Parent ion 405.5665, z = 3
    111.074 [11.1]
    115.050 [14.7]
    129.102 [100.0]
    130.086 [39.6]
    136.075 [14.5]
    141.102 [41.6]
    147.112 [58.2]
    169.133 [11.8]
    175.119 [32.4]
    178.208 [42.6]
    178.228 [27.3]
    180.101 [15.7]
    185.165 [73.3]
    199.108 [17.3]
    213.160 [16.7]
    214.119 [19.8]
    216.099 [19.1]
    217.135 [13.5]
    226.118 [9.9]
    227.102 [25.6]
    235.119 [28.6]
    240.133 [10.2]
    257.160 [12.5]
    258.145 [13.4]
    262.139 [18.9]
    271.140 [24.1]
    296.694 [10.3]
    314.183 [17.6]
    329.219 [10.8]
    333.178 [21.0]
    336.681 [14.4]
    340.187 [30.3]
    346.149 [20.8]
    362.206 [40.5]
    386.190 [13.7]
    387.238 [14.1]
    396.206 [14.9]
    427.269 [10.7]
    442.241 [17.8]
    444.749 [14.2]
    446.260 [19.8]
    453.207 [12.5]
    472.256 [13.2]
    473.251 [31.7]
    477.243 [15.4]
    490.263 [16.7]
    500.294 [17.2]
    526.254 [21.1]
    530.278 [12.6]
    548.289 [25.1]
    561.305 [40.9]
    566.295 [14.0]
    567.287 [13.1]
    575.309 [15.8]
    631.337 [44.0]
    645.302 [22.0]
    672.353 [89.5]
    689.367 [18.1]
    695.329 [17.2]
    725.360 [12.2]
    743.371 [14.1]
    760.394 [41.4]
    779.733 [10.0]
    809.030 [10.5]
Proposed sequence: VLK[GG]AQAQSQK, probability 0.99
Modified residues: a diglycine remnant of ubiquitin on K3
Formula: C51H91N17O17
Monoisotopic mass: 1213.6779 Da
Precursor error: -0.2 ppm
Matched intensity: 36%
Bond coverage: 7 of 9
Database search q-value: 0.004
Source protein: Large ribosomal subunit protein eL34 (RPL34, P49207)
Residues: 106-115
Precursor neutral mass: 1213.678 Da
Order taken from the database: V1-L2, S8-Q9
Annotation: {"147.112": "y_1", "362.206": "y_3", "490.263": "y_4", "561.305": "y_5", "689.367": "y_6", "760.394": "y_7", "213.160": "b_2", "129.102": "y_1-H2O", "130.086": "y_1-NH3", "257.160": "y_2-H2O", "258.145": "y_2-NH3", "472.256": "y_4-H2O", "743.371": "y_7-NH3", "185.165": "a_2", "271.140": "int AQA", "427.269": "int LK[GG]A", "442.241": "int K[GG]AQ"}

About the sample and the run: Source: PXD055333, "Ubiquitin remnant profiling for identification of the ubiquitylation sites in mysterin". Species of origin: Homo sapiens. The proteins had been digested by trypsin. Fragmentation: HCD; instrument: Orbitrap Fusion Lumos.